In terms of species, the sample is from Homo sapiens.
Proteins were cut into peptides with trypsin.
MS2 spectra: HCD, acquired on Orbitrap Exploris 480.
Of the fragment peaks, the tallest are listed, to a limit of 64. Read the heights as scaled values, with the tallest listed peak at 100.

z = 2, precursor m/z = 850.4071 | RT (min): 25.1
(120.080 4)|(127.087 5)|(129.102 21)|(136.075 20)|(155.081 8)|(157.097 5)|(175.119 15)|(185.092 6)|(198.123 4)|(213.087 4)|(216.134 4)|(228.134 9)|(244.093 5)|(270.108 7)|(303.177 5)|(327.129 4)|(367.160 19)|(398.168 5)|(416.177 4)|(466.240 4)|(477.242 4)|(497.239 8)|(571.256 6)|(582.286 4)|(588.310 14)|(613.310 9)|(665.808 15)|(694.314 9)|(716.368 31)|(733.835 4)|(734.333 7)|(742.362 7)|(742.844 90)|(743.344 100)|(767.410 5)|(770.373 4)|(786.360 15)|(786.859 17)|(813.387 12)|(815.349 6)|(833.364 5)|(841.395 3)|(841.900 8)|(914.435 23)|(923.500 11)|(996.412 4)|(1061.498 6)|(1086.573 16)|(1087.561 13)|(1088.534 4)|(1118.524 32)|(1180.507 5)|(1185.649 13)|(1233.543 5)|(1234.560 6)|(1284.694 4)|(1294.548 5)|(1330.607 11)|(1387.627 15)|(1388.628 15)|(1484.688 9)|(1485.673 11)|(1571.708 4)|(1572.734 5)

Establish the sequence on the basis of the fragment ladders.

The precursor at m/z 850.4071 with charge 2+ has a neutral mass of 1698.800 Da.

y ladder as read from the C-terminus, with water plus a proton (19.018) as the base:
y1 175.119: +156.101 = R
y2 303.177: +128.058 = Q
y3 466.240: +163.063 = Y
y4 613.310: +147.070 = F
y6 813.387: +200.077 = possibly A + E
y7 914.435: +101.048 = T
y8 1061.498: +147.063 = F
y9 1118.524: +57.026 = G
y10 1233.543: +115.019 = D
y11 1330.607: +97.064 = P
y12 1387.627: +57.020 = G
y13 1484.688: +97.061 = P
y14 1571.708: +87.020 = S
From the last y ion to the intact peptide (MH+): 128.10 = K

b ions read from the N-terminal end; the starting point is a proton (1.007):
b2 216.134: +215.127 = possibly K + S
b 582.286: +366.152 = an open gap
b 1234.560: +652.274 = an open gap
Subtract the last b ion from the whole peptide (MH+, less water): 447.24 = an open gap

Putting the steps together: KSPGPDGFT(200.077 Da)FYQR. This is not a full sequence.

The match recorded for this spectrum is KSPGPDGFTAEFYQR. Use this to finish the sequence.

AE weighs 200.080, for the gap of 200.077.
The whole peptide comes to 1698.800 Da, against 1698.800 measured.

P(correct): 0.99
Ions assigned:
mz,ion
175.12,y1
303.18,y2
466.24,y3
613.31,y4
813.39,y6
914.44,y7
1061.50,y8
1118.52,y9
1233.54,y10
1330.61,y11
665.81,y11²⁺
1387.63,y12
694.31,y12²⁺
1484.69,y13
742.84,y13²⁺
1571.71,y14
786.36,y14²⁺
216.13,b2
582.29,b6
1234.56,b12
733.84,y13-H2O²⁺
734.33,y13-NH3²⁺
198.12,b2-H2O
841.40,prec-H2O²⁺
841.90,prec-NH3²⁺
127.09,int. PG-CO
155.08,int. PG
157.10,int. SP-CO
185.09,int. SP
213.09,int. PD
270.11,int. GPD
327.13,int. GPDG
367.16,int. PGPD
120.08,immonium F
136.08,immonium Y
743.34,y13²⁺ isotope
786.86,y14²⁺ isotope
1388.63,y12 isotope
Another precursor seems to contribute: GADATVVYGVNHDILR [z=2] - b3 244.09, b5 416.18, y6 767.41, y8 923.50, y9 1086.57